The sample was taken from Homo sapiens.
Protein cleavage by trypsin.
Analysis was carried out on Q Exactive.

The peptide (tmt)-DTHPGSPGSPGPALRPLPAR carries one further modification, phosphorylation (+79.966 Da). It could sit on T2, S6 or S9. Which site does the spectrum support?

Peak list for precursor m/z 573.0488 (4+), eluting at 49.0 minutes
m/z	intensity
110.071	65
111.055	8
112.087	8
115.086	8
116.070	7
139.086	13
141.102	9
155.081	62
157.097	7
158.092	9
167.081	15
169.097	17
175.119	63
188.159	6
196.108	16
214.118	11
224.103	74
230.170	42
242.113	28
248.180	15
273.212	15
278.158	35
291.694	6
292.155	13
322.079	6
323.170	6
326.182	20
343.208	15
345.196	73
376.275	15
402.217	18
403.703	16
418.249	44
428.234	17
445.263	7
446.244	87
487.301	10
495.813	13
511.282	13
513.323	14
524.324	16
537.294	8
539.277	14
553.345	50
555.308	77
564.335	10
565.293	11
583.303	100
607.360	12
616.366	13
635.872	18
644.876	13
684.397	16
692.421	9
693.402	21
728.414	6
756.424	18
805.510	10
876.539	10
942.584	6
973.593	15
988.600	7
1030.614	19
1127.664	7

A modification at S6 accounts for y12(2+) at 616.366, y13(2+) at 644.876 and y14(2+) at 693.402, whereas one at S9 does not. The assignment to S6 agrees with b3(2+) at 292.155, b2 at 446.244 and b3 at 583.303, while the assignment to T2 does not. Modified at S6: (tmt)-DTHPGS(ph)PGSPGPALRPLPAR.

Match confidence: strong, 95%
Fragment assignments: 110.071 -> immonium H; 112.087 -> immonium R-NH3; 141.102 -> PA-CO internal; 155.081 -> PG internal; 158.092 -> y1-NH3; 169.097 -> PA internal; 175.119 -> y1; 224.103 -> PGS-H2O internal; 230.170 -> whole tag; 242.113 -> PGS internal; 292.155 -> b3(2+); 322.079 -> PGS(ph) internal; 323.170 -> PGPA internal; 326.182 -> y3-NH3; 343.208 -> y3; 345.196 -> b1; 403.703 -> b6-H3PO4(2+); 418.249 -> a2; 428.234 -> b2-H2O; 446.244 -> b2; 487.301 -> y9-NH3(2+); 495.813 -> y9(2+); 524.324 -> y10(2+); 553.345 -> y5; 555.308 -> a3; 564.335 -> y11-NH3(2+); 565.293 -> b3-H2O; 583.303 -> b3; 607.360 -> y12-H2O(2+); 616.366 -> y12(2+); 635.872 -> y13-H2O(2+); 644.876 -> y13(2+); 684.397 -> y14-H2O(2+); 692.421 -> y6-NH3; 693.402 -> y14(2+); 756.424 -> y16-H3PO4(2+); 805.510 -> y7-NH3; 876.539 -> y8-NH3; 973.593 -> y9-NH3; 1030.614 -> y10-NH3; 1127.664 -> y11-NH3